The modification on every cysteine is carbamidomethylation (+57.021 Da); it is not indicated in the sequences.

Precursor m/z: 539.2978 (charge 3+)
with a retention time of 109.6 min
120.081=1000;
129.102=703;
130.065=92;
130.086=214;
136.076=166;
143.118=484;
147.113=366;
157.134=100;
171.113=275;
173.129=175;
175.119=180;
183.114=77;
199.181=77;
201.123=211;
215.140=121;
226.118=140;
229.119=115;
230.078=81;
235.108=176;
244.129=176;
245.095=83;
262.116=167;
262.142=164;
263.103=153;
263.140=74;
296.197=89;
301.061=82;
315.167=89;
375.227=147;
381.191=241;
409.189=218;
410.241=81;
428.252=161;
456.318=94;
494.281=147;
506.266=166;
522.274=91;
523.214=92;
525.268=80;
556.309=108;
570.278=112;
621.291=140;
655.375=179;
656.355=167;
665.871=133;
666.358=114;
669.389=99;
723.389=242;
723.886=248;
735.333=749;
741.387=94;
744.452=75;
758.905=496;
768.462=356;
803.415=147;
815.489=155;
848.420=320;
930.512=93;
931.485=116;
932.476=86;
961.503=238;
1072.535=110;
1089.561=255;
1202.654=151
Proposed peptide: VADKIQLINN(deam)MLDK (secure)
Formula: C70H122N18O23S | Calculated monoisotopic mass: 1614.8651 Da | Matched intensity: 57% | Bonds covered: 13 of 13 | Protein: Phosphoglycerate kinase 1 (PGK1, P00558) | Stretches of unproven order: none
Fragment assignments: 147.113 y(1), 262.142 y(2), 375.227 y(3), 506.266 y(4), 621.291 y(5), 735.333 y(6), 848.420 y(7), 961.503 y(8), 1089.561 y(9), 1202.654 y(10), 665.871 y(11)^2, 723.389 y(12)^2, 758.905 y(13)^2, 171.113 b(2), 655.375 b(6), 768.462 b(7), 129.102 y(1)-18, 130.086 y(1)-17, 244.129 y(2)-18, 1072.535 y(9)-17, 143.118 a(2), 201.123 internal LD-28, 229.119 internal LD, 230.078 internal NN(deam), 315.167 internal ADK, 428.252 internal ADKI, 723.886 y(12)^2+i

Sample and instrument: The origin of the sample is Homo sapiens. Experimental condition: material: glioblastoma cell line cells. The technique used to fragment the peptides was HCD.